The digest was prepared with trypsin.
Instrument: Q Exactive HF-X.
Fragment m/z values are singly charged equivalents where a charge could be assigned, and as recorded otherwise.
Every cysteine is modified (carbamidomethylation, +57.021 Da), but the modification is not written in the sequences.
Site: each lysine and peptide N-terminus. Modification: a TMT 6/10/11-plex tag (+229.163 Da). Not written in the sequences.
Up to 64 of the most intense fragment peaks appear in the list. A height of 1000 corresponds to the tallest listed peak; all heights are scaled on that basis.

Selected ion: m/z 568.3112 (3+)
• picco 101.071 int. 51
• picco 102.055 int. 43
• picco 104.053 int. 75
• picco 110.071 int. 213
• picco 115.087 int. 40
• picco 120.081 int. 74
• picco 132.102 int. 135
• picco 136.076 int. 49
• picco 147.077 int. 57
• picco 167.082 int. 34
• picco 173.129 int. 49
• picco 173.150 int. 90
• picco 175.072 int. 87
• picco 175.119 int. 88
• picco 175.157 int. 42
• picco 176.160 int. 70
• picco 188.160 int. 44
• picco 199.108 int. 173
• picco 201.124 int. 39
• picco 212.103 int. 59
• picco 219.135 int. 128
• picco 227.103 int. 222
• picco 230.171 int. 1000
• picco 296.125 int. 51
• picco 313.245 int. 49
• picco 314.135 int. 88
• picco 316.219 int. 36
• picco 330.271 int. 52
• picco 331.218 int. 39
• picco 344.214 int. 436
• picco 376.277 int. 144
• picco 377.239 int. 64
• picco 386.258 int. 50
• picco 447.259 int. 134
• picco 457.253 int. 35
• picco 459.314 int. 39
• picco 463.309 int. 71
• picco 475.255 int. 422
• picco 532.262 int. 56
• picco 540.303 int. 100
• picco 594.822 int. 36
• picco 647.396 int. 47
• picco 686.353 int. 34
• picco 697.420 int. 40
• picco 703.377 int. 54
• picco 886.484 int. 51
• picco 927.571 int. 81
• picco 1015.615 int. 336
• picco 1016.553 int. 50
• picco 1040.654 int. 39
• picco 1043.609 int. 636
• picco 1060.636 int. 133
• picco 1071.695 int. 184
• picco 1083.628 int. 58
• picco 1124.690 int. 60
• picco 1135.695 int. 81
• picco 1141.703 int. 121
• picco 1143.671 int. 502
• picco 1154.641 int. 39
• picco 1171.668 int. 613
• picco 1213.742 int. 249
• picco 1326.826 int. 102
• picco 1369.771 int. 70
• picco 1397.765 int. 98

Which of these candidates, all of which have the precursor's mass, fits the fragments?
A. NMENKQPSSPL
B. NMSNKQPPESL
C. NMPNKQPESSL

Option: C; peptide: NMPNKQPESSL. Matching the b and y ions to the spectrum gives 3 for A, 4 for B and 9 for C.

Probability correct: 0.99
Matched peaks: Q immonium 101.071, E immonium 102.055, M immonium 104.053, y1+ 132.102, y2-H2O+ 201.124, y2+ 219.135, cleaved tag 230.171, int(PES-H2O) 296.125, int(PES) 314.135, a1+ 316.219, b1+ 344.214, a2+ 447.259, b2+ 475.255, y5+ 532.262, b4+ 686.353, int(PNKQ) 697.420, a5+ 1015.615, b5+ 1043.609, a6+ 1143.671, b6-NH3+ 1154.641, b6+ 1171.668, a8+ 1369.771, b8+ 1397.765